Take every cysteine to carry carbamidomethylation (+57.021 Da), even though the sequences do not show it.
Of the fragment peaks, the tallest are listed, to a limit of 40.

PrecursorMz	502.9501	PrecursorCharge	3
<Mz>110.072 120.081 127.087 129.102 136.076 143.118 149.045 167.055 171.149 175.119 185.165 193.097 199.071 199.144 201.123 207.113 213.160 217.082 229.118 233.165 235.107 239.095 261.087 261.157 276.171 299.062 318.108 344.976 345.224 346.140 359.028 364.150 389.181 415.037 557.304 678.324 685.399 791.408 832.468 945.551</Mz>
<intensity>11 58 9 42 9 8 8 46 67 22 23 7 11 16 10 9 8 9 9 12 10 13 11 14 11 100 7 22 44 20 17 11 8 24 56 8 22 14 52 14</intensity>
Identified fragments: y1 = 175.119; y3 = 345.224; y5 = 557.304; y6 = 685.399; y7 = 832.468; y8 = 945.551; b2 = 199.144; a2 = 171.149; int. ES-H2O = 199.071; int. VE-CO = 201.123; int. SF-CO = 207.113; int. ES = 217.082; int. VE = 229.118; int. SF = 235.107; int. FK = 276.171; int. ESF-H2O = 346.140; int. ESF = 364.150; imm(F) = 120.081
Rank 1: VVESFIFKPDGLR
Match confidence: 0.99
Lower-ranked matches: nothing close
Modified residues: none
Chemical formula: C71H111N17O19
Calculated mass: 1505.8242 Da
Mass error: +2.8 ppm
Matched intensity: 52%
Order taken from the database: E3-F5, P9-D10, G11-L12

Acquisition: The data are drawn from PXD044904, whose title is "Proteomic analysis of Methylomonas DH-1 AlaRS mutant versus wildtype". Sample organism: Methylomonas sp. Cell lysate proteins (100 µg) in TEAB reduced with DTT, alkylated with IAA, trypsin-digested, desalted on Oasis HLB; nanoLC on PepMap C18 50 cm, 130 min gradient; Q Exactive Plus positive mode, data-dependent top 12. Sample conditions: strain: DH-1; material: cells; medium: nitrate mineral salts medium with 20% methane. Digestion protease: trypsin. For these measurements the instrument was Q Exactive Plus and fragmentation was done by HCD.